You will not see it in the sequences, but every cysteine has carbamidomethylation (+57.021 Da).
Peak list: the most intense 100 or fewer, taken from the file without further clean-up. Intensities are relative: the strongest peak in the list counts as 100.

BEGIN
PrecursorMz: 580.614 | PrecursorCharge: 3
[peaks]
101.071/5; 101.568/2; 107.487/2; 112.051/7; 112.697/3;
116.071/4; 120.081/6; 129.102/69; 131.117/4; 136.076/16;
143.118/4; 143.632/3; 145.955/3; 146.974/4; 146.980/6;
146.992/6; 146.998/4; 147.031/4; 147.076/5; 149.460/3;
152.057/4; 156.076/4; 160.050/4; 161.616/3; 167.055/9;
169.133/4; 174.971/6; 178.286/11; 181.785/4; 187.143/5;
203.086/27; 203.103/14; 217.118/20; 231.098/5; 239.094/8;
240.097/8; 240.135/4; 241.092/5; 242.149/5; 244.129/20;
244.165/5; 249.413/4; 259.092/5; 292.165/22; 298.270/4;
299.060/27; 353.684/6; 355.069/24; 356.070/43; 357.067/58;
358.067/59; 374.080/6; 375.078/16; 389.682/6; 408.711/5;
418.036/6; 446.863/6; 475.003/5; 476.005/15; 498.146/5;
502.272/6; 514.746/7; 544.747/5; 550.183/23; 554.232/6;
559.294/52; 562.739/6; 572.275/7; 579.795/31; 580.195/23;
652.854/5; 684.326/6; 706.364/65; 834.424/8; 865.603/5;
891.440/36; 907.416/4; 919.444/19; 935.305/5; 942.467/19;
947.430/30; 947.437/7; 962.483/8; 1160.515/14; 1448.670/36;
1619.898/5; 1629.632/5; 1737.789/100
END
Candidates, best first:
#1 YKPAGNM(ox)AGQFGNNVR 90%
Mods: oxidation on M7 | Molecular formula: C74H114N24O23S
Annotation:
101.071 → Imm-Q
120.081 → Imm-F
136.076 → Imm-Y
292.165 → b2+
353.684 → y6++
389.682 → b7++
502.272 → y4+
559.294 → y5+
706.364 → y6+
834.424 → y7+
891.440 → y8+
962.483 → y9+
1448.670 → y14+

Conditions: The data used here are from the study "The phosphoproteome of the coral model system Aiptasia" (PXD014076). Sample species: Exaiptasia diaphana. Sample details: material: whole anemones; extract: TiO2 phosphopeptide enrichment after high pH fractionation. Proteins were cut into peptides with trypsin. Processing: isotope clusters collapsed and converted to charge 1; other peaks left as measured.